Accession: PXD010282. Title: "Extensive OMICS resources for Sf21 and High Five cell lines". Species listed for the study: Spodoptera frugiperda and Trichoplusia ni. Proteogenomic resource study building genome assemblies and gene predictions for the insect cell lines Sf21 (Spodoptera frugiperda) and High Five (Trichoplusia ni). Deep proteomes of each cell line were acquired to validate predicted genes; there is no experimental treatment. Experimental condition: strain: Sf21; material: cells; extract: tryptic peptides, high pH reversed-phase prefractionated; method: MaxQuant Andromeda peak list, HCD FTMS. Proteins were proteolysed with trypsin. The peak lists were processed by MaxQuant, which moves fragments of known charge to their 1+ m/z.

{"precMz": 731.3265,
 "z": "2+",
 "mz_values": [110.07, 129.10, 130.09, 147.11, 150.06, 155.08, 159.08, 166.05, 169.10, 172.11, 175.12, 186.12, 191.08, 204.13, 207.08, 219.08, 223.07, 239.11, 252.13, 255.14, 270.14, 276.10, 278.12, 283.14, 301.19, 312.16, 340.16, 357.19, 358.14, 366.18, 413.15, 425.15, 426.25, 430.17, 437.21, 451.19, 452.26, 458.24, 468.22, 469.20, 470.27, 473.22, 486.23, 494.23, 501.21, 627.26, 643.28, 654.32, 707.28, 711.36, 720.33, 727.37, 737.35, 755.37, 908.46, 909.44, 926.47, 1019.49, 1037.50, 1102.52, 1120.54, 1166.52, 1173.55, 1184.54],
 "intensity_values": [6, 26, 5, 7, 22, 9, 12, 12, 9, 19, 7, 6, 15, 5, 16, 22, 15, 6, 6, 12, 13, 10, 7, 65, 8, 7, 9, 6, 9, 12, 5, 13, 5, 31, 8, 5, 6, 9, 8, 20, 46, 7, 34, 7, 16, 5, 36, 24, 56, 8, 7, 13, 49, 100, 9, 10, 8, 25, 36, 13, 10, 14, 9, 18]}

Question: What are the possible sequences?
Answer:
  KGGNEPATPGQM[Oxidation]AGM [almost certain, 99%]

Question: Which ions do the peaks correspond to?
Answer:
755.37,b8
283.14,int. PGQ
707.28,y7
737.35,b8-H2O
643.28,y7-CH4SO
1037.50,b11
486.23,b5
430.17,int. PGQM[Oxidation]
1019.49,b11-H2O
654.32,b7
219.08,int. M[Oxidation]A
150.06,y1
469.20,b5-NH3
1184.54,b12
207.08,y2
501.21,int. PGQM[Oxidation]A
191.08,int. M[Oxidation]A-CO
1166.52,b12-H2O
727.37,a8
270.14,int. PAT
425.15,y4
276.10,int. QM[Oxidation]
1120.54,b12-CH4SO
909.44,b10
458.24,a5
358.14,int. GGNE
169.10,b2-NH3
340.16,b4-NH3
155.08,int. PG
468.22,b5-H2O
278.12,y3
357.19,b4
252.13,int. PAT-H2O
186.12,b2

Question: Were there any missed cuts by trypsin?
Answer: Total missed: 1 (after K1).

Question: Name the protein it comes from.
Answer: T-complex protein 1 subunit gamma (LOC118274007, A0A2H1VVJ7, Spodoptera frugiperda), residues 524 to 538.